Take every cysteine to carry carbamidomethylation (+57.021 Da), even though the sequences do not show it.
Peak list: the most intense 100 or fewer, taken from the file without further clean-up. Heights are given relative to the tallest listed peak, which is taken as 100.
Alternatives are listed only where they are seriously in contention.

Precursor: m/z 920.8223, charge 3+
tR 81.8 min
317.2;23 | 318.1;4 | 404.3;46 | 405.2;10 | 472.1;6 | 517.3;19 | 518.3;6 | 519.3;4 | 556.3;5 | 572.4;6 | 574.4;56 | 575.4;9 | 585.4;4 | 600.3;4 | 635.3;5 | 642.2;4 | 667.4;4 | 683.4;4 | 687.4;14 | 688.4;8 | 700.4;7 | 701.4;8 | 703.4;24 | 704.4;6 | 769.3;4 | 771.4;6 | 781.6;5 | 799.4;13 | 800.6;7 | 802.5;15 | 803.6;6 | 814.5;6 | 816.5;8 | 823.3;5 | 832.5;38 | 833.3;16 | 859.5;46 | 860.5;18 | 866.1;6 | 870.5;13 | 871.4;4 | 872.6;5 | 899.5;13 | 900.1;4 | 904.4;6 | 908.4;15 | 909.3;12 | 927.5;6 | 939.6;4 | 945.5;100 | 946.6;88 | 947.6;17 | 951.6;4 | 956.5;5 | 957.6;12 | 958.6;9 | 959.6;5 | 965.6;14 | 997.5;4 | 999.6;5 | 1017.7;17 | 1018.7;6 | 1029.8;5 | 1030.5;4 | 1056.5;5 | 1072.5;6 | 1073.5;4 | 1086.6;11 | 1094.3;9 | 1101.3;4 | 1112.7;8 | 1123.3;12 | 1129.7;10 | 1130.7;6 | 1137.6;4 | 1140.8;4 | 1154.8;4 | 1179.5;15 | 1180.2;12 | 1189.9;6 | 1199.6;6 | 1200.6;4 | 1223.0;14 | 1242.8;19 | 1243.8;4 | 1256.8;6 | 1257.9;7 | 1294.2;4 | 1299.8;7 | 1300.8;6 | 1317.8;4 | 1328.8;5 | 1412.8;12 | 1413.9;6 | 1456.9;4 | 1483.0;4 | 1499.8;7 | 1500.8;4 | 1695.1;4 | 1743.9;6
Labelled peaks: 945.5 [b8], 946.6 [y10], 574.4 [y6], 859.5 [y9], 404.3 [y4], 832.5 [b7], 703.4 [b6], 317.2 [y3], 517.3 [y5], 1242.8 [y24²⁺], 860.5 [y9+i], 1017.7 [y11], 947.6 [y10+i], 833.3 [b7+i], 1179.5 [b22²⁺], 802.5 [y8], 908.4 [y18²⁺ or b16²⁺], 687.4 [y7], 1223.0 [b23²⁺], 405.2 [y4+i], 575.4 [y6+i], 1094.3 [b20²⁺], 1112.7 [y22-H2O²⁺], 688.4 [y7+i], 704.4 [b6+i], 1743.9 [b15], 1018.7 [y11+i], 927.5 [b8-H2O], 518.3 [y5+i], 803.6 [y8+i], 872.6 [b15²⁺], 999.6 [y11-H2O], 556.3 [y6-H2O], 1317.8 [b11], 951.6 [b17²⁺]
Potential peptides:
1. EFIEALEIPFQVLDVASGDLGLSAAR [99%]
Modified residues: none
Elemental formula: C125H198N30O40
Monoisotopic mass: 2759.4382 Da
Precursor mass error: +2.5 ppm
Cleavages seen: 14 of 25
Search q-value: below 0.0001
Protein match: Serine--tRNA ligase (serS, U1ETA8)
Residues: 307-332
Taxon: Cutibacterium granulosum
Measured neutral mass: 2759.445 Da
Stretches of unproven order: E1-F2, I3-L6, P9-Q11, V12-V15, A24-R26

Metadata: organism=Cutibacterium granulosum DSM 20700. Protease for the digest: trypsin. The peptide ions were fragmented by CID; the mass spectrometer was Orbitrap Fusion Lumos. Fragments were measured at unit resolution, so match them within 0.5 m/z.